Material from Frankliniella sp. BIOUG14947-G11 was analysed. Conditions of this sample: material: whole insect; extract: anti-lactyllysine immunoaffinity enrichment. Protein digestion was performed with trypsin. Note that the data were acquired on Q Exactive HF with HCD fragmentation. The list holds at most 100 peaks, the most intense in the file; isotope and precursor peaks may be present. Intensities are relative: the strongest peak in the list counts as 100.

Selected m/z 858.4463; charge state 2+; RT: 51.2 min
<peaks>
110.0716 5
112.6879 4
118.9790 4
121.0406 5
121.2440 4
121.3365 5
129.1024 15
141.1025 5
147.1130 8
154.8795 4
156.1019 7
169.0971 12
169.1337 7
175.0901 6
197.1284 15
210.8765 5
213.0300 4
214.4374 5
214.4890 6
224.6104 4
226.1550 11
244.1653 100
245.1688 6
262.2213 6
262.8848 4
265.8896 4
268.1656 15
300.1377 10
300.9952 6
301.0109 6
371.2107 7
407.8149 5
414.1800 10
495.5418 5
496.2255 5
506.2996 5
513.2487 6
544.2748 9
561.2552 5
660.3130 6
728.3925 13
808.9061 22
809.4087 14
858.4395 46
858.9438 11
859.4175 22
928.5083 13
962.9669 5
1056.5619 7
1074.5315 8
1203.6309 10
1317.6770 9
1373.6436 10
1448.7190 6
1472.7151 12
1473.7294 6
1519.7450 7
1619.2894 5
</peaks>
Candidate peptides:
#1 VPAMNFQK(+72.02)ALNADPK (probable)
Modified residues: lactylation on K8
Monoisotopic mass: 1714.8712 Da
Bonds covered: 11 of 14
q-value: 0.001
Observed mass: 1714.878 Da
Termini: one end was not made by the enzyme
Ions assigned: 129.1024 -> y1-H2O | 141.1025 -> int. PA-CO | 147.1130 -> y1 | 169.0971 -> int. PA | 169.1337 -> a2 | 197.1284 -> b2 | 226.1550 -> y2-H2O | 244.1653 -> y2 | 245.1688 -> y2 isotope | 268.1656 -> b3 | 300.1377 -> int. PAM | 414.1800 -> int. PAMN | 496.2255 -> b5-NH3 | 513.2487 -> b5 | 544.2748 -> y5 | 660.3130 -> b6 | 728.3925 -> y7 | 808.9061 -> y14++ | 809.4087 -> y14++ isotope | 858.4395 -> precursor++ | 858.9438 -> precursor++ isotope | 928.5083 -> y8 | 1056.5619 -> y9 | 1203.6309 -> y10 | 1317.6770 -> y11 | 1448.7190 -> y12 | 1472.7151 -> b13 | 1473.7294 -> b13 isotope | 1519.7450 -> y13